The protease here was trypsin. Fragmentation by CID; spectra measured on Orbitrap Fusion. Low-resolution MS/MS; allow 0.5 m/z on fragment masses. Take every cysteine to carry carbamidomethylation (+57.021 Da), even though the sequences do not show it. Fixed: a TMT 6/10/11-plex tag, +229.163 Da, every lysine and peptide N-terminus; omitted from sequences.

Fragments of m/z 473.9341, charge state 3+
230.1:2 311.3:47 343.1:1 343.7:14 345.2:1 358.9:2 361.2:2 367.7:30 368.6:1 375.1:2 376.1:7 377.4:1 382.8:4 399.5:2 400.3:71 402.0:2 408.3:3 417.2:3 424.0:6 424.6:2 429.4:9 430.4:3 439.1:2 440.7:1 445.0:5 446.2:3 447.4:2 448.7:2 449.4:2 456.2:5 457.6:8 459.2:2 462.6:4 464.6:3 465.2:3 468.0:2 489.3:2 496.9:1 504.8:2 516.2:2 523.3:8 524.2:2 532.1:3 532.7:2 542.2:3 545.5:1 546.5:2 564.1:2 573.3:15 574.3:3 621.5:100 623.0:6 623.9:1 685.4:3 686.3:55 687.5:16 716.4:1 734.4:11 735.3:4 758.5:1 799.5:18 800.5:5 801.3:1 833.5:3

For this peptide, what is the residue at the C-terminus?
R, arginine.

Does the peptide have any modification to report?
Negative.

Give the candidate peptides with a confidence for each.
DEVILPYWR, probability 0.99

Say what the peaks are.
y(4) 621.5
y(4)++ 311.3
y(5) +L 734.4
y(5)++ 367.7
b(3) +DEV 573.3
b(4) +I 686.3
b(4)++ 343.7
b(5) +L 799.5
b(5)++ 400.3
b(2)-H2O 456.2
b(3) isotope 574.3
b(4) isotope 687.5
y(5) isotope 735.3
b(5) isotope 800.5

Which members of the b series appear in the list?
b3, b4 and b5.

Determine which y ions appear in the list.
y4 and y5.